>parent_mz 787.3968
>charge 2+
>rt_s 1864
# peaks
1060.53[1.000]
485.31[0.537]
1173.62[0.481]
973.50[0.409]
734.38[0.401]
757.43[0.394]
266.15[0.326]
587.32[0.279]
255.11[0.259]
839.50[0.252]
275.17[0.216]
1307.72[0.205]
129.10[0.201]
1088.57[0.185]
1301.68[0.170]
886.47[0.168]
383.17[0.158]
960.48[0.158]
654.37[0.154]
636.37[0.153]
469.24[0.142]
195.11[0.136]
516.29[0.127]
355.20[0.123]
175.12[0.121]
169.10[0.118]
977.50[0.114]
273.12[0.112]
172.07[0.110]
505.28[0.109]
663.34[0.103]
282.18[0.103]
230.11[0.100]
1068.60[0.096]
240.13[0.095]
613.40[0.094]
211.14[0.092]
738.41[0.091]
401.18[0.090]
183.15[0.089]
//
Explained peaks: 175.12: y1, 516.29: y4, 587.32: y5, 757.43: y7, 886.47: y8, 973.50: y9, 1060.53: y10, 1173.62: y11, 1301.68: y12, 172.07: b2, 273.12: b3, 401.18: b4, 255.11: b3-H2O, 383.17: b4-H2O, 230.11: int(TQ)
Match: NGTQLSSEGIANLNR 0.99
Modifications: none | Molecular formula: C63H108N22O25 | Calculated monoisotopic mass: 1572.7856 Da | Precursor mass error: -4.2 ppm | Matched intensity: 48% | Backbone bonds with an ion: 10 of 14 | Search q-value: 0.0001 | Order taken from the database: N1-G2, G9-I10, N12-N14

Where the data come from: Enzyme used for proteolysis: trypsin. Mass spectrometer Orbitrap Exploris 480, fragmentation HCD.